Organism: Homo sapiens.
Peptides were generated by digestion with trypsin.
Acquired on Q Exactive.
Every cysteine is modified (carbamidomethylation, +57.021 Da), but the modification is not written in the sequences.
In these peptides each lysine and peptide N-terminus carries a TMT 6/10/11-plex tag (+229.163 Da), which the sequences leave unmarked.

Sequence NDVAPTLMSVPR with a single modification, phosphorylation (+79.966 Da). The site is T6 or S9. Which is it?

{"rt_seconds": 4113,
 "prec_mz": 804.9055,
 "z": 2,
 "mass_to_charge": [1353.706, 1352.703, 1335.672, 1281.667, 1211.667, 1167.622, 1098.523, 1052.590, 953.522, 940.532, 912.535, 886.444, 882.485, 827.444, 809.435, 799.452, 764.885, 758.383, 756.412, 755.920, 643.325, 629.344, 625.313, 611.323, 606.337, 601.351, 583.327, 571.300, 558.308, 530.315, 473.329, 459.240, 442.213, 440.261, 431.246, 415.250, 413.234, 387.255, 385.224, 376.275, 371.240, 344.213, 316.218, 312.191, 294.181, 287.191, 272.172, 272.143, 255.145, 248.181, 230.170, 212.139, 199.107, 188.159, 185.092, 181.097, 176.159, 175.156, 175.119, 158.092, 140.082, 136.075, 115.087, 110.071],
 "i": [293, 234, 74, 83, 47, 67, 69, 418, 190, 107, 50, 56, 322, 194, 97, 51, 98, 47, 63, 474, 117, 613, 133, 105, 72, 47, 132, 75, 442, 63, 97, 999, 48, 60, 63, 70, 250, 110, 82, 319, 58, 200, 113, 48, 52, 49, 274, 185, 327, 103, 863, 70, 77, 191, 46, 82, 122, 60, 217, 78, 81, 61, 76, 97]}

S9 accounts for b6 at 827.444 and b7 at 940.532, which T6 cannot do. The modification is placed on S9, which gives NDVAPTLMS(ph)VPR.

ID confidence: high, 99%
Annotated peaks: 158.09 y1-NH3; 175.12 y1; 181.10 internal PT-H2O; 199.11 internal PT; 230.17 tag ion; 255.15 y2-NH3; 272.17 y2; 294.18 internal PTL-H2O; 312.19 internal PTL; 316.22 a1; 344.21 b1; 371.24 y3; 431.25 a2; 440.26 y4-H3PO4; 442.21 y7^2+; 459.24 b2; 530.32 a3; 558.31 b3; 571.30 y5-H3PO4; 601.35 a4; 629.34 b4; 755.92 precursor-H3PO4^2+; 799.45 a6; 809.44 b6-H2O; 827.44 b6; 882.49 y8-H3PO4; 912.54 a7; 940.53 b7; 953.52 y9-H3PO4; 1052.59 y10-H3PO4; 1167.62 y11-H3PO4